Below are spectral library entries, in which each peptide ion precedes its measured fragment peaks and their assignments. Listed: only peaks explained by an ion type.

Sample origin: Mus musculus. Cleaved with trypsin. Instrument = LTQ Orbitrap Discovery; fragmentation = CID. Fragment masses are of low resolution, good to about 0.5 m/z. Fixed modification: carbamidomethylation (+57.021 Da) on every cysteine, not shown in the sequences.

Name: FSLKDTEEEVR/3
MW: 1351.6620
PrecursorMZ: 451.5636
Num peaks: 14
175.2 50 y1
207.2 127 a2
235.1 125 b2
274.2 102 y2
403.4 178 y3
411.2 154 b7^2
503.4 113 y8^2
532.3 583 y4
550.9 267 y9-H2O^2
559.8 999 y9^2
594.4 206 y10-H2O^2
603.3 718 y10^2
661.3 80 y5
803.4 41 b7-H2O
Confidence: almost certain, 99%

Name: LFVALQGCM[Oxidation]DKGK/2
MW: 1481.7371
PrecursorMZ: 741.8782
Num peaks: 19
261.0 172 b2
360.3 151 b3
431.2 372 b4
544.1 209 b5
562.3 171 y10^2
594.2 179 y5
611.9 395 y11^2
685.4 222 y12^2
711.5 275 b7-H2O
811.3 999 y7
812.3 266 y7 13C
921.3 128 y8-H2O
922.4 528 y8-NH3
939.5 629 y8
940.3 143 y8 13C
1052.4 600 y9
1123.4 477 y10
1124.4 172 y10 13C
1279.4 333 b11
Confidence: almost certain, 99%

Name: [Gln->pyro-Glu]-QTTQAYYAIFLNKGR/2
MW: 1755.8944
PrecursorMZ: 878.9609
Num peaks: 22
442.0 437 b4
474.4 94 y4
513.2 977 b5
587.5 418 y5
588.6 89 y5 13C
623.1 441 y10^2
676.0 905 b6
734.4 829 y6
735.5 417 y6 13C
822.2 198 b7-NH3
830.4 231 y7-NH3
847.6 592 y7
848.7 146 y7 13C
918.5 666 y8
919.6 242 y8 13C
1023.3 161 b9
1064.6 113 y9-NH3
1081.7 999 y9
1082.5 264 y9 13C
1170.5 258 b10
1244.6 286 y10
1315.5 211 y11
Confidence: almost certain, 99%

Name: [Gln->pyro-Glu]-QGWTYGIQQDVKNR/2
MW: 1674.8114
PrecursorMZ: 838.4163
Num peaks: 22
417.3 134 y3
438.1 146 b4-H2O
444.3 75 y7^2
456.1 119 b4
500.9 77 y8^2
516.5 471 y4
517.3 102 y4 13C
529.5 217 y9^2
611.1 389 y10^2
619.3 121 b5
631.4 375 y5
632.4 189 y5 13C
658.2 228 b6-H2O
661.6 233 y11^2
676.1 665 b6
677.2 98 b6 13C
759.5 518 y6
887.5 999 y7
888.5 267 y7 13C
1000.6 124 y8
1057.7 858 y9
1058.6 537 y9 13C
Confidence: almost certain, 99%